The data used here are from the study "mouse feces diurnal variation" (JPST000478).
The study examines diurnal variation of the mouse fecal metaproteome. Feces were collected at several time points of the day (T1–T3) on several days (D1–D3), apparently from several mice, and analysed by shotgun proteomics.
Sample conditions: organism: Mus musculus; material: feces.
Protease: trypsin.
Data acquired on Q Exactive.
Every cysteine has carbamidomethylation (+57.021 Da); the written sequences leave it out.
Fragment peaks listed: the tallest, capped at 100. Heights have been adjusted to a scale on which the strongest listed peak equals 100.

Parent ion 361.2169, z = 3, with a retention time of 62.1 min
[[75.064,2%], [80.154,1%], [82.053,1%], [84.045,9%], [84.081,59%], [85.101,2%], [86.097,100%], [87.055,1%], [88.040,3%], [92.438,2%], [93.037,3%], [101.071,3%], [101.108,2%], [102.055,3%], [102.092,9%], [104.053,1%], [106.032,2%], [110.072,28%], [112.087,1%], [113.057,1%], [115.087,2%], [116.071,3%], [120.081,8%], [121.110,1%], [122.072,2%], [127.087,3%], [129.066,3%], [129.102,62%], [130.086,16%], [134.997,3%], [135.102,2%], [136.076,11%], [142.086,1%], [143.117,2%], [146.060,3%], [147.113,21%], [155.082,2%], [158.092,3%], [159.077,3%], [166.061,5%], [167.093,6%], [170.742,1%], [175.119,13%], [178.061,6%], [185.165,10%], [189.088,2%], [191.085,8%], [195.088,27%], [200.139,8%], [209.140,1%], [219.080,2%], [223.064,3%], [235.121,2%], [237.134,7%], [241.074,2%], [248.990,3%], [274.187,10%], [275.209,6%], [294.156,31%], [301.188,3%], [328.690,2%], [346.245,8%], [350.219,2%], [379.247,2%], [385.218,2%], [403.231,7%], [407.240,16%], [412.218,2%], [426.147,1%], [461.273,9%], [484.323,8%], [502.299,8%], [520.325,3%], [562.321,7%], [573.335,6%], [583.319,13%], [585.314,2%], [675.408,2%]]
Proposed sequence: GHVILTDAKK (near certain)
Modified residues: none | Molecular formula: C48H84N14O14 | Precursor mass error: -0.3 ppm | Matched intensity: 66% | Cleavages seen: 8 of 9 | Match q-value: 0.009 | Neutral mass: 1080.629 Da
Identified fragments: 147.113 is y1 | 275.209 is y2 | 346.245 is y3 | 461.273 is y4 | 562.321 is y5 | 675.408 is y6 | 195.088 is b2 | 294.156 is b3 | 407.240 is b4 | 520.325 is b5 | 129.102 is y1-H2O | 130.086 is y1-NH3 | 167.093 is a2 | 379.247 is a4 | 200.139 is internal-AK | 209.140 is internal-HV-CO | 237.134 is internal-HV | 350.219 is internal-HVI | 84.081 is Imm-K-NH3 | 86.097 is Imm-L/I | 88.040 is Imm-D | 101.108 is Imm-K | 110.072 is Imm-H